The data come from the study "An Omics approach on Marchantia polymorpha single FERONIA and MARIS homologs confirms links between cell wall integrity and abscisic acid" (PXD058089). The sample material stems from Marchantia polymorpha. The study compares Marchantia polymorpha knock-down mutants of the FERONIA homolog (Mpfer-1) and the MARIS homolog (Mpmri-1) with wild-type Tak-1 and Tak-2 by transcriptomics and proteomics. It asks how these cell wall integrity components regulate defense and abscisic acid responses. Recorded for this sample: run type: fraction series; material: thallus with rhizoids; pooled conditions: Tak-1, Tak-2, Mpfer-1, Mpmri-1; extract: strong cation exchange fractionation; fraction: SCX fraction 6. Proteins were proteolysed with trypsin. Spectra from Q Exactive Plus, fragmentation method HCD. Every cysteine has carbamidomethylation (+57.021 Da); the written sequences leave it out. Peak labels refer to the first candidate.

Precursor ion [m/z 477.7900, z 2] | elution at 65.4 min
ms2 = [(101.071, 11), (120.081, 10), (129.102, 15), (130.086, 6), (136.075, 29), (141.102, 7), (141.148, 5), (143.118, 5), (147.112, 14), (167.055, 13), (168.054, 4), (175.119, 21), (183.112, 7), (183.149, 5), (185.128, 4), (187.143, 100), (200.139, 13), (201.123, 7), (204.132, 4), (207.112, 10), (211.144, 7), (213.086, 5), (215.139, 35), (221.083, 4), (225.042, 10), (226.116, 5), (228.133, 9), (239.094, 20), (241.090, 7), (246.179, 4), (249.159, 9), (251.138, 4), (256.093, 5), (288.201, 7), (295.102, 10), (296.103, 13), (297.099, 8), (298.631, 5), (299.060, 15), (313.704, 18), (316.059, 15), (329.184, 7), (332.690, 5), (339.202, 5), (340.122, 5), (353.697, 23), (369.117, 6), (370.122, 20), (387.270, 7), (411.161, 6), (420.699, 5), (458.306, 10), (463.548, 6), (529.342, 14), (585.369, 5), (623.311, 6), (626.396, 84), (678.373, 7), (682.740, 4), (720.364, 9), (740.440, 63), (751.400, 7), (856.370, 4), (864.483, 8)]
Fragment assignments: 175.12 is y_1; 288.20 is y_2; 387.27 is y_3; 458.31 is y_4; 529.34 is y_5; 626.40 is y_6; 313.70 is y_6^2+; 740.44 is y_7; 215.14 is b_2; 329.18 is b_3; 187.14 is a_2; 200.14 is int(LN-CO); 228.13 is int(LN); 339.20 is int(PAAV)
Shortlist:
1. TLNPAAVLR - high
Mods: none
Elemental formula: C42H75N13O12
Calculated monoisotopic mass: 953.5658 Da
Precursor mass error: -0.4 ppm
Organism: Marchantia polymorpha
Order taken from the database: T1-L2